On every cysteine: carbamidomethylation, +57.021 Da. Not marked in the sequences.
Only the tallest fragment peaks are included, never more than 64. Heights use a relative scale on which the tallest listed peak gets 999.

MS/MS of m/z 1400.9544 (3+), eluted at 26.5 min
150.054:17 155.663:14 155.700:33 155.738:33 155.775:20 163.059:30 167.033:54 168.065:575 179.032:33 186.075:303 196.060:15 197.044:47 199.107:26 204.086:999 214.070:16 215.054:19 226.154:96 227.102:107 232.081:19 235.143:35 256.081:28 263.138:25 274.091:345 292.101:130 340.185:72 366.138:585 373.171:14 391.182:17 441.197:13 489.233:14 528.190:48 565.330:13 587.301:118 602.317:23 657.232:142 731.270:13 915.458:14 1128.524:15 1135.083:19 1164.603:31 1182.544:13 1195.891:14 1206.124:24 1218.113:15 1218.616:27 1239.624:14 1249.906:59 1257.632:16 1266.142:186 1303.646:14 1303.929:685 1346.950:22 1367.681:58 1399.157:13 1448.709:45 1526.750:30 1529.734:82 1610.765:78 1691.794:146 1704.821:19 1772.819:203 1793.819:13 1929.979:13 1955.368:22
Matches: {"VYPELPKPSISSN(HexNAc3Hex6NeuAc1)NSKPVEDK": "90%"}
PTMs: an N-glycan of composition HexNAc3Hex6NeuAc1 on N13 | Elemental formula: C174H282N30O88 | Precursor error: -2.4 ppm | Intensity explained: 70% | Cleavages seen: 5 of 20 | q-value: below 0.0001 | Precursor neutral mass: 4199.841 Da
Ions assigned: 391.182 [y3], 587.301 [y5], 263.138 [b2], 489.233 [b4], 602.317 [b5], 373.171 [y3-H2O], 235.143 [a2], 168.065 [HexNAc-2H2O], 186.075 [HexNAc-H2O], 204.086 [HexNAc], 274.091 [NeuAc-H2O], 292.101 [NeuAc], 366.138 [HexHexNAc], 528.190 [Hex2HexNAc], 657.232 [HexHexNAcNeuAc], 1164.603 [Y0++], 1266.142 [Y1++], 1367.681 [Y2++], 1448.709 [Y3++], 1529.734 [Y4++], 1610.765 [Y5++], 199.107 [internal PE-CO], 226.154 [internal PK], 227.102 [internal PE], 340.185 [internal PEL], 441.197 [internal PVED], 565.330 [internal PELPK]

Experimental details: Protease for the digest: trypsin. How were the ions fragmented? By HCD.